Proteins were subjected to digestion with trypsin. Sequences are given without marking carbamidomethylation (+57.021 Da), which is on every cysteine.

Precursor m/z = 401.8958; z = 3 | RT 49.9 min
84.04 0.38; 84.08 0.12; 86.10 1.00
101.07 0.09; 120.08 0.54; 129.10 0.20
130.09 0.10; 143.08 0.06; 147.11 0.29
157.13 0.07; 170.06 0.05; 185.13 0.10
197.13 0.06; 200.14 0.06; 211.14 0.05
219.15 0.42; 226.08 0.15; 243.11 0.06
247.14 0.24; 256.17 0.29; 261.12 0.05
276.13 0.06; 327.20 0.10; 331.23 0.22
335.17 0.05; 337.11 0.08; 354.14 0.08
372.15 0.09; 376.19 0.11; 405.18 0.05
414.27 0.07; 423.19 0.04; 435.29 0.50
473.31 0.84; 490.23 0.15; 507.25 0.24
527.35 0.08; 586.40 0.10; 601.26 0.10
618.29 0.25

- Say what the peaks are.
  147.11 y1
331.23 y3
473.31 y5
586.40 y6
247.14 b2
376.19 b3
490.23 b4
618.29 b5
129.10 y1-18
130.09 y1-17
200.14 y2-18
601.26 b5-17
219.15 a2
143.08 int. AA
157.13 int. LA-28
185.13 int. LA
243.11 int. NQ
256.17 int. LAA
327.20 int. AALA
354.14 int. ENQ-18
372.15 int. ENQ
84.04 imm. E-18
84.08 imm. K-17
86.10 imm. L/I
101.07 imm. Q
120.08 imm. F

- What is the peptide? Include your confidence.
  FVENQLAALAK
Chance of being right: 99%

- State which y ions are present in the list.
  y1, y3, y5 and y6.

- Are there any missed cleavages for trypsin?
  There are none.

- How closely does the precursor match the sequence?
  Since the calculated m/z is 401.8959, the error works out to -0.3 ppm.

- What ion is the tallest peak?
  Peak m/z 86.10 -> imm. L/I: the immonium ion of leucine or isoleucine.